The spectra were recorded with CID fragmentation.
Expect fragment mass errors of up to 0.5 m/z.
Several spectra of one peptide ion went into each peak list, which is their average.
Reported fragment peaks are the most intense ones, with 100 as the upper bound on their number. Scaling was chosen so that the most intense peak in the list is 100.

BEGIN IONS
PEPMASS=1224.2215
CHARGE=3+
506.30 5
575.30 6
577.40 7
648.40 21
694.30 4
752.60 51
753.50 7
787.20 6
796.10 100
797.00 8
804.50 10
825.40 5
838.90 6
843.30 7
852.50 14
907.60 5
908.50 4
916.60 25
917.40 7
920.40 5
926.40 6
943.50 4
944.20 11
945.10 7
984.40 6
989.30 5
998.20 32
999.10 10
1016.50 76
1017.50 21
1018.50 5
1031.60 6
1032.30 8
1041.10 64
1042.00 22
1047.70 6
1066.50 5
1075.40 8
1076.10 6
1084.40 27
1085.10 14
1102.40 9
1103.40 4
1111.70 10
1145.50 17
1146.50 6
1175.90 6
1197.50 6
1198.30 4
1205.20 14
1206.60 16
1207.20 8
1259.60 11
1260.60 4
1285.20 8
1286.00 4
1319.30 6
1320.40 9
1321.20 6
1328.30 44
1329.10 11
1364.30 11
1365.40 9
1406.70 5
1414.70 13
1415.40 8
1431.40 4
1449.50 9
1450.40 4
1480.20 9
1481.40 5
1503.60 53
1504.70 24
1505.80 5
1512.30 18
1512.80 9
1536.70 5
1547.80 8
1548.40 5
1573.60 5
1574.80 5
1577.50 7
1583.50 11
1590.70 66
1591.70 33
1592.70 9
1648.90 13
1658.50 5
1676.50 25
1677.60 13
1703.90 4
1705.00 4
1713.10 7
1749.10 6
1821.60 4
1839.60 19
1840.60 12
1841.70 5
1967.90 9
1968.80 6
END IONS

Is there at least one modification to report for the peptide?
Modifications to report: none.

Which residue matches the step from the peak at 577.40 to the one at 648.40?
The gap is 71.00, which matches alanine (A), residue mass 71.04.

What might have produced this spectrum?
YYGSGALMTSAMSEQVYQISPFNEPDGVAAMEAR - 0.99

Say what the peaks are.
m/z 506.30: y4+
m/z 577.40: y5+
m/z 648.40: y6+
m/z 694.30: b7-H2O+
m/z 752.60: y14++
m/z 796.10: y15++
m/z 804.50: y8+
m/z 825.40: b8-H2O+
m/z 843.30: b8+
m/z 852.50: y16++
m/z 916.60: y17++
m/z 920.40: b17++
m/z 926.40: b9-H2O+
m/z 944.20: b9+
m/z 945.10: b9+ 13C
m/z 984.40: b18++
m/z 998.20: y18++
m/z 1016.50: y10+
m/z 1017.50: y10+ 13C
m/z 1031.60: b10+
m/z 1041.10: b19++
m/z 1047.70: y19++
m/z 1084.40: b20++ or b11-H2O+
m/z 1102.40: b11+
m/z 1103.40: b11+ 13C
m/z 1111.70: y20++
m/z 1145.50: y11+
m/z 1146.50: y11+ 13C
m/z 1206.60: b22++
m/z 1259.60: y12+
m/z 1260.60: y12+ 13C
m/z 1285.20: y23++
m/z 1320.40: b13+ or y24++
m/z 1328.30: b24++
m/z 1364.30: y25++
m/z 1406.70: y13+
m/z 1414.70: y26++
m/z 1449.50: b14+
m/z 1450.40: b14+ 13C
m/z 1480.20: y27++
m/z 1503.60: y14+
m/z 1504.70: y14+ 13C
m/z 1512.30: b28++
m/z 1536.70: y28++
m/z 1547.80: b29++
m/z 1577.50: b15+
m/z 1583.50: b30++
m/z 1590.70: y15+
m/z 1591.70: y15+ 13C
m/z 1648.90: b31++
m/z 1676.50: b16+
m/z 1677.60: b16+ 13C
m/z 1703.90: y16+
m/z 1705.00: y16+ 13C
m/z 1839.60: b17+
m/z 1840.60: b17+ 13C
m/z 1967.90: b18+
m/z 1968.80: b18+ 13C

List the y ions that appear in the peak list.
y4, y5, y6, y8, y10, y11, y12, y13, y14, y15, y16, y17, y18, y19, y20, y23, y25, y26, y27 and y28.

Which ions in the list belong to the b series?
b8, b9, b10, b11, b14, b15, b16, b17, b18, b19, b22, b24, b28, b29, b30 and b31.

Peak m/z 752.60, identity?
m/z: 752.60 | Ion: y14++ | Description: the last 14 residues (PFNEPDGVAAMEAR), charge 2+

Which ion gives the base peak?
Peak at m/z 796.10, assigned y15++: the last 15 residues (SPFNEPDGVAAMEAR), charge 2+.